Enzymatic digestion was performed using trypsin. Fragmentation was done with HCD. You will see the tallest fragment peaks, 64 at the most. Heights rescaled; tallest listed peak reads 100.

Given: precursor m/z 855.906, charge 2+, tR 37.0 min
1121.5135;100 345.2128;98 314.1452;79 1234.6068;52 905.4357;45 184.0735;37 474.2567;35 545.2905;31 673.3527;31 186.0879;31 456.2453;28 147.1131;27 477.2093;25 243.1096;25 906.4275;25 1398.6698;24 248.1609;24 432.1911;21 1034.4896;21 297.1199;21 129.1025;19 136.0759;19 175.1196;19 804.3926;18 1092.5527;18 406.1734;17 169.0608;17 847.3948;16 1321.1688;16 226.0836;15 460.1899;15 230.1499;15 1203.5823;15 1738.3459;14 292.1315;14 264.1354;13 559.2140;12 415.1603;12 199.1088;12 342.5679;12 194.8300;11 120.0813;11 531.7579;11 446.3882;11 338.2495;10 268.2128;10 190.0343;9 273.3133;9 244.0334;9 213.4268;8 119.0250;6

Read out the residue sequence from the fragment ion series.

The neutral mass is 1709.797 Da for the 2+ precursor at m/z 855.906.

For the y series, read from the C-terminus and start from water plus a proton (19.018):
y1 147.1131: +128.0953 = K
y2 248.1609: +101.0478 = T
y3 345.2128: +97.0519 = P
y4 474.2567: +129.0439 = E
y5 545.2905: +71.0338 = A
y ion 673.3527: +128.0622 = tentatively Q, or A + G, order unknown
y ion 804.3926: +131.0399 = M
y ion 905.4357: +101.0431 = T
y ion 1034.4896: +129.0539 = E
y ion 1121.5135: +87.0239 = S
y ion 1234.6068: +113.0933 = L/I
The whole peptide (MH+) lies 476.20 above the last y ion, matching a stretch of undetermined residues

b ions, from the N-terminus, starting at a proton (1.007):
b2 186.0879: +185.0806 = tentatively A + N, or G + Q, order unknown
b3 314.1452: +128.0573 = Q
b4 477.2093: +163.0641 = Y

These steps get as far as [185.0806 Da]QYLSETM[128.0622 Da]AEPTK, leaving the gaps open. I and L are not distinguished.

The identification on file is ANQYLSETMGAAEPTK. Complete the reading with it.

185.0806: AN, 185.080 by calculation
128.0622: GA, 128.059 by calculation
The peptide's calculated mass is 1709.793 Da.

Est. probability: 99%
Assigned peaks: 1121.5135 (y11) | 345.2128 (y3) | 314.1452 (b3) | 1234.6068 (y12) | 905.4357 (y9) | 474.2567 (y4) | 545.2905 (y5) | 673.3527 (y7) | 186.0879 (b2) | 456.2453 (y4-H2O) | 147.1131 (y1) | 477.2093 (b4) | 243.1096 (internal-NQ) | 248.1609 (y2) | 1034.4896 (y10) | 297.1199 (b3-NH3) | 129.1025 (y1-H2O) | 136.0759 (imm. Y) | 804.3926 (y8) | 406.1734 (internal-NQY) | 169.0608 (b2-NH3) | 847.3948 (precursor-NH3++) | 230.1499 (y2-H2O) | 292.1315 (internal-QY) | 264.1354 (internal-QY-CO) | 199.1088 (internal-PT)